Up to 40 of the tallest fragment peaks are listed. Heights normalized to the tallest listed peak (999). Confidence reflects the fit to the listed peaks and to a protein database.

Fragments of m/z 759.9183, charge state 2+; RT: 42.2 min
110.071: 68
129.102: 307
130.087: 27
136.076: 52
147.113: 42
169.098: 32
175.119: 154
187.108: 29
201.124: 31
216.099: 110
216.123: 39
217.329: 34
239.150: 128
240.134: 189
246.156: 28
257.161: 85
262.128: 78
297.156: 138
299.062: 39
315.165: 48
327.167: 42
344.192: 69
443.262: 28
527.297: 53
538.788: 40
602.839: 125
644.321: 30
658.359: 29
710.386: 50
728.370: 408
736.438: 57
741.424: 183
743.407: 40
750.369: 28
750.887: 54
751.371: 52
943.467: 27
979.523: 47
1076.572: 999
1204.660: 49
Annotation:
y1 175.119
y6 736.438
y9 979.523
y10 1076.572
y10^2 538.788
y11 1204.660
y11^2 602.839
y13^2 710.386
b2 187.108
b3 315.165
b4 443.262
y2-NH3 257.161
y3-NH3 344.192
y12-NH3^2 658.359
b2-H2O 169.098
b3-H2O 297.156
internal-LS 201.124
internal-SQ 216.099
imm. Y 136.076
Possible identities:
  VSQKPGADYVLSVR (confidence 0.99)
Mods: none | Elemental formula: C67H111N19O21 | Theoretical neutral mass: 1517.8202 Da | Mass error: +1.2 ppm | Share of listed intensity explained: 53% | Bond coverage: 7 of 13 | Precursor neutral mass: 1517.822 Da

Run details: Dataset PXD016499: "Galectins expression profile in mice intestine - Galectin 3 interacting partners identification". Species of origin: Mus musculus. The study asks whether glycolipid- and galectin-driven (GL-Lect) endocytosis operates in mouse intestinal enterocytes. Galectins in jejunum enterocyte lysates were enriched with lactose beads and identified by MS. His-tagged galectin-3 bound to jejunum (versus PBS alone) was pulled down with Ni-NTA to identify its binding partners. Experimental condition: strain: C57BL/6; material: jejunum enterocytes. The peptides result from digestion with trypsin. Acquired with HCD fragmentation.